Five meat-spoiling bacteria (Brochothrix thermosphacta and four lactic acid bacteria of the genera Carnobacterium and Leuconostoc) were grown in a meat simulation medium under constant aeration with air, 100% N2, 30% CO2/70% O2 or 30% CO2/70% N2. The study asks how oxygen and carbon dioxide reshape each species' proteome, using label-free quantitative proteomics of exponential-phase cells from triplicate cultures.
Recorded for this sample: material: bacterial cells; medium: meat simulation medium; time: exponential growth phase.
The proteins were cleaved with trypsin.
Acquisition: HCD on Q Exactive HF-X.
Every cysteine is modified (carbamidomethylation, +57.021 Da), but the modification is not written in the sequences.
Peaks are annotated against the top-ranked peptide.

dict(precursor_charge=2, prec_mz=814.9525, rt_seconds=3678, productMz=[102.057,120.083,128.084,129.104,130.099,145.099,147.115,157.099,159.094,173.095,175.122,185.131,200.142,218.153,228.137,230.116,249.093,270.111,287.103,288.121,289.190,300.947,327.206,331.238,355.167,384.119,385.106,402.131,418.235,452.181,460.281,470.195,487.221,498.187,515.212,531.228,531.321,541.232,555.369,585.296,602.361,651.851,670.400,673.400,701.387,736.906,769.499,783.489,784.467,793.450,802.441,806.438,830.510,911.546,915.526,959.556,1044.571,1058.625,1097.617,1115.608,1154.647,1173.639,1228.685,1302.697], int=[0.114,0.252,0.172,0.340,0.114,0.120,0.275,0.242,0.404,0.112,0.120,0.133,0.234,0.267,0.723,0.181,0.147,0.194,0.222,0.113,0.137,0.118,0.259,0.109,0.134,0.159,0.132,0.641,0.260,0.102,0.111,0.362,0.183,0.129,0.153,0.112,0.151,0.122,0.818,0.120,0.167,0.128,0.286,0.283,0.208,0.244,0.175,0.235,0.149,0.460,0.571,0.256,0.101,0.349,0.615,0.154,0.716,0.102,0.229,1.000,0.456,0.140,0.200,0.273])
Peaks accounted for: 102.057 is imm E; 129.104 is a1+; 147.115 is y1+; 157.099 is b1+; 200.142 is a2+; 218.153 is y2+; 228.137 is b2+; 327.206 is b3+; 331.238 is y3+; 460.281 is y4+; 651.851 is y11++; 701.387 is y12++; 736.906 is y13++; 806.438 is parent-NH3++; 830.510 is y7+; 959.556 is y8+; 1058.625 is y9+; 1302.697 is y11+
Proposed peptide: [+43.0058]-LAVEDVEKEIELAK
Estimated probability: 85%
Alternatives: none of these (15%)
Chemical formula: C71H121N17O26
Theoretical neutral mass: 1627.8669 Da
Intensity explained: 25%
Source protein: DUF1269 domain-containing protein (RAK27_15400, A0AAW9K2E5)
Protein positions: 148-161
Organism: Carnobacterium maltaromaticum
Observed mass: 1627.890 Da
Stretches of unproven order: E4-D5, K8-I10